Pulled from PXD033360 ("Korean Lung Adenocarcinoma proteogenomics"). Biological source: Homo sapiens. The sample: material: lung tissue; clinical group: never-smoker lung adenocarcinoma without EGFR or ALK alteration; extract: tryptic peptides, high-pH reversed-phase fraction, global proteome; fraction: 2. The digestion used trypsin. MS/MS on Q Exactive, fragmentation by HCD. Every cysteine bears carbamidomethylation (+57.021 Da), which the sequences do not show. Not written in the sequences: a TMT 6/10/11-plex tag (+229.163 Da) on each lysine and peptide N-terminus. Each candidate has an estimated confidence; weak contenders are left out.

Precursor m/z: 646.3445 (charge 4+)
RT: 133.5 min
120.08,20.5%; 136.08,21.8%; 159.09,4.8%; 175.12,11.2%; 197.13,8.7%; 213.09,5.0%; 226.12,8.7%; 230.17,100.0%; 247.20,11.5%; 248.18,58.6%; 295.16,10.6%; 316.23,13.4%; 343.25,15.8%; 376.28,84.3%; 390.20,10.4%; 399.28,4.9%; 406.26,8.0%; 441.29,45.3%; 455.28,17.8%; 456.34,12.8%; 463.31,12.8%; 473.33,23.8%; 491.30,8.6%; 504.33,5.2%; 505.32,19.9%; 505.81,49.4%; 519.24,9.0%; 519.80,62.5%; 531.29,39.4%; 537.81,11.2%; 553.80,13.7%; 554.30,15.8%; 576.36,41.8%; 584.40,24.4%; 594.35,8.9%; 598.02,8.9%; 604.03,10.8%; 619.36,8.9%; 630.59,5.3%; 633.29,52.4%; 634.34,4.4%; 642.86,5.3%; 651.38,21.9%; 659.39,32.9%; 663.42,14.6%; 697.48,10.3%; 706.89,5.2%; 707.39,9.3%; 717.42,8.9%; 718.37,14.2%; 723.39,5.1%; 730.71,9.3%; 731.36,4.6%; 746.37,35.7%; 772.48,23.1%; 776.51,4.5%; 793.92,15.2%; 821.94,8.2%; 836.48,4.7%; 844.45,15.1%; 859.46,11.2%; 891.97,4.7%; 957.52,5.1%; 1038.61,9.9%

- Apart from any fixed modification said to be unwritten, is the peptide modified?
  Yes. Modification list: oxidation on M6.

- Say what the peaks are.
  376.28	y1 +K
316.23	y3(2+) +VR
537.81	y7(2+)
594.35	y8(2+) +L
651.38	y9(2+) +N
390.20	b1 +C
519.24	b2 +E
633.29	b3 +N
746.37	b4 +L
859.46	b5 +I
642.86	y9-NH3(2+)
706.89	y10-NH3(2+)
718.37	a4
120.08	imm F
230.17	cleaved tag

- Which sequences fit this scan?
  CENLIM[Oxidation]FQNLANEEVRK
Assignment confidence: 0.99
Other contenders: none close

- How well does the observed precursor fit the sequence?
  Taking 646.3422 as the calculated m/z, the error equals +3.5 ppm.

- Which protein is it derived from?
  Matrilin-2 (MATN2, O00339), residues 918 to 934.